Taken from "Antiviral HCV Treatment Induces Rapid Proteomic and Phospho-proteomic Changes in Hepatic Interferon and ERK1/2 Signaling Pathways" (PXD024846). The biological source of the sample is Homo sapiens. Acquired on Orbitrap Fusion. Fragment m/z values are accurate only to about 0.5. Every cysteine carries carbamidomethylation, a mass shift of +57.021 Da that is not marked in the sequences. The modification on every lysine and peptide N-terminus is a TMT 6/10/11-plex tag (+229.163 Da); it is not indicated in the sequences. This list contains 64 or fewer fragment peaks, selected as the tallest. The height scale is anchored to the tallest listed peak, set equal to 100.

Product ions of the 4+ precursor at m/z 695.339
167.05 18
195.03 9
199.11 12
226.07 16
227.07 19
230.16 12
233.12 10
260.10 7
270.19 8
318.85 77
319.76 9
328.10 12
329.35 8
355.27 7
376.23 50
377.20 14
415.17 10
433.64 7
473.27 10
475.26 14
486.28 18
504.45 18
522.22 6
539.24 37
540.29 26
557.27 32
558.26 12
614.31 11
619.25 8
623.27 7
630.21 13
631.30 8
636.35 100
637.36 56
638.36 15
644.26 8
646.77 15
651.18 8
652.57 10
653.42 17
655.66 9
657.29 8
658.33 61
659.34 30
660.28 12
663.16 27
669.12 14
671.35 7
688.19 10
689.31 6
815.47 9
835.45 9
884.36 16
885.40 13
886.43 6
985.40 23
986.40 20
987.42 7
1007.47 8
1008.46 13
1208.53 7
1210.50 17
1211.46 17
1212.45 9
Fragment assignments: 376.23 y1 +K; 539.24 y2 +Y; 636.35 y3 +P; 318.85 y3++; 415.17 b2 +GQ; 486.28 b3 +A; 557.27 b4 +A; 658.33 b5 +T; 884.36 b7 +PE; 985.40 b8 +T; 1210.50 b10 +PQ; 1007.47 b19++; 522.22 y2-NH3; 619.25 y3-NH3; 377.20 y1 iso1; 558.26 b4 iso1; 659.34 b5 iso1
Best candidate: GQAATPETPQPS(ph)PPGGSGSEPYK 60%; or GQAATPETPQPSPPGGS(ph)GSEPYK 25%; or GQAATPETPQPSPPGGSGS(ph)EPYK 10%
The doubt is over which residue is modified.
Protein match: Hepatocyte nuclear factor 4-alpha (HNF4A, P41235)
Organism: Homo sapiens